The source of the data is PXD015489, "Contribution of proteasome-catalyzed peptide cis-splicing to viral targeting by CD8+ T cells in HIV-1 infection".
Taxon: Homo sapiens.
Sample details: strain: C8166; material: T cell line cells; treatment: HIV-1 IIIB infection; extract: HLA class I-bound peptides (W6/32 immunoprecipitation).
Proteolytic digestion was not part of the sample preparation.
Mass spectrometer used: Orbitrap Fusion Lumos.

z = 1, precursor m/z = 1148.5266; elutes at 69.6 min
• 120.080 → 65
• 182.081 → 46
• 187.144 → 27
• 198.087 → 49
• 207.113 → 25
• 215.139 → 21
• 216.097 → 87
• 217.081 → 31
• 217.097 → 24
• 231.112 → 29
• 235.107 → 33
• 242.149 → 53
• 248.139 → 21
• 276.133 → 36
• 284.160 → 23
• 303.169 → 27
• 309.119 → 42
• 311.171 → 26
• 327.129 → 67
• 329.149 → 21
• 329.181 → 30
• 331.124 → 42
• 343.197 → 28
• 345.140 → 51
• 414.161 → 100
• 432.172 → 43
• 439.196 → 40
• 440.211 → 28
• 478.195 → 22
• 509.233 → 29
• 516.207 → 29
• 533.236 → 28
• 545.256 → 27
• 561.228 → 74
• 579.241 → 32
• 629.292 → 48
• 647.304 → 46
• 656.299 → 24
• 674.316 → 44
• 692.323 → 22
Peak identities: imm. F = 120.080, y1 = 182.081, a2 = 207.113, b2 = 235.107, internal-NTL-H2O = 311.171, internal-ENT-H2O = 327.129, y2 = 329.149, internal-NTL = 329.181, internal-SEN = 331.124, internal-TLQ = 343.197, internal-ENT = 345.140, internal-SENT = 432.172, y3-H2O = 439.196, b4 = 478.195, b5-H2O = 561.228, b5 = 579.241, b6-H2O = 674.316, b6 = 692.323
Assignment: FSENTLQFY [99%]
Mods: none; Elemental formula: C54H73N11O17; Precursor error: +0.6 ppm; Matched intensity: 46%; Cleavages seen: 6 of 8; Organism: Homo sapiens; Order not shown by the fragments: F1-S2, E3-N4